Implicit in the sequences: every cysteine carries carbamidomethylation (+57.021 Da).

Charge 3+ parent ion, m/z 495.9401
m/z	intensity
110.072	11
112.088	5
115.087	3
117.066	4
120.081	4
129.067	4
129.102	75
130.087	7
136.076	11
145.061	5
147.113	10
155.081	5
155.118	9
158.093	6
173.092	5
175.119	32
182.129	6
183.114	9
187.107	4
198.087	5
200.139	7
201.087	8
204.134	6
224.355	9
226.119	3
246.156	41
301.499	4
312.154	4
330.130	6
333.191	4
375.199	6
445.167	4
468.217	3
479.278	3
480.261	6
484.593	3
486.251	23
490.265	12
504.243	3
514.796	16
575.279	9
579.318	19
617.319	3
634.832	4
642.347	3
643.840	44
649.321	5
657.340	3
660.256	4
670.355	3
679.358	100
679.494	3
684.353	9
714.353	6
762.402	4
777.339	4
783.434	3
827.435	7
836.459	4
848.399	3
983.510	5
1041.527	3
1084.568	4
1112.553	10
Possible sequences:
1. KAEEALLRAEEAR: high, 99%
Elemental formula: C62H108N20O22
Intensity explained: 56%
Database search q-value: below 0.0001
Stretches of unproven order: L7-R8
Interpreted peaks: 112.088 R-NH3 immonium, 158.093 y1-NH3, 173.092 AE-CO internal, 175.119 y1, 182.129 b2-H2O, 183.114 b2-NH3, 200.139 b2, 201.087 AE internal, 246.156 y2, 312.154 b3-NH3, 330.130 AEE internal, 375.199 y3, 479.278 y8(2+), 490.265 parent-NH3(3+), 504.243 y4, 514.796 y9(2+), 575.279 y5, 579.318 y10(2+), 634.832 y11-H2O(2+), 642.347 b6, 643.840 y11(2+), 670.355 y12-H2O(2+), 679.358 y12(2+), 714.353 y6-NH3, 827.435 y7-NH3

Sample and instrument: The origin of the sample is Streptomyces peucetius subsp. caesius. Enzyme used for proteolysis: trypsin. Data were collected with HCD fragmentation on Q Exactive HF.